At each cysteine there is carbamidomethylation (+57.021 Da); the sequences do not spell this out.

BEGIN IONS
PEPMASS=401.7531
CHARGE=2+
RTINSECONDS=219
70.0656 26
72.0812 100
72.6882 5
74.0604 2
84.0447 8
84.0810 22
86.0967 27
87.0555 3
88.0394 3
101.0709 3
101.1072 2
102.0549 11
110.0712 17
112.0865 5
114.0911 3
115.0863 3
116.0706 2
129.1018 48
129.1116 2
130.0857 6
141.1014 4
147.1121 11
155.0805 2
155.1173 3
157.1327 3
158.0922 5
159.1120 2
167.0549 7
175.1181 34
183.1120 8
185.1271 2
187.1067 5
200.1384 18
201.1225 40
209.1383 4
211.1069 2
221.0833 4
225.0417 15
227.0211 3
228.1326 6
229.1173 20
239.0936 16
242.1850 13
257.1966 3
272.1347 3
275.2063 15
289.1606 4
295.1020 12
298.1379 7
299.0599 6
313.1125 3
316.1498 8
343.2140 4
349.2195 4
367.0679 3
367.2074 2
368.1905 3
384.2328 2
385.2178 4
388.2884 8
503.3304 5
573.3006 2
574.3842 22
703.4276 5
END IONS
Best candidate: VESVIKK
Posterior probability: 0.99
Molecular formula: C36H67N9O11; Theoretical neutral mass: 801.4960 Da; Mass error: -5.4 ppm; Protein match: 2-oxoacid:ferredoxin oxidoreductase, beta subunit (forB, A0A0K2G8D4); Species: Nitrospira moscoviensis; Measured neutral mass: 801.492 Da; Residues whose order the peaks leave open: none
Identified fragments:
| m/z | ion |
|---|---|
| 147.1121 | y1 |
| 275.2063 | y2 |
| 388.2884 | y3 |
| 574.3842 | y5 |
| 703.4276 | y6 |
| 229.1173 | b2 |
| 316.1498 | b3 |
| 129.1018 | y1-H2O |
| 130.0857 | y1-NH3 |
| 257.1966 | y2-H2O |
| 343.2140 | y6-H2O++ |
| 211.1069 | b2-H2O |
| 298.1379 | b3-H2O |
| 201.1225 | a2 |
| 159.1120 | int. SV-CO |
| 187.1067 | int. SV |
| 242.1850 | int. IK |
| 72.0812 | V immonium |
| 84.0447 | E-H2O immonium |
| 84.0810 | K-NH3 immonium |
| 86.0967 | L/I immonium |
| 101.1072 | K immonium |
| 102.0549 | E immonium |

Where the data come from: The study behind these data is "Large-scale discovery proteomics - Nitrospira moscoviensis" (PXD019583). Sample: Nitrospira moscoviensis. Experimental condition: run type: fraction series; strain: M-1; genome: NZ_CP011801.1; material: cells; medium: NOB mineral salts medium with nitrite; setting: membrane bioreactor, steady state; extract: soluble protein fraction, high pH reversed-phase fractionated; fraction: high pH fraction 8. Digestion: trypsin. The instrument in this experiment was Q Exactive.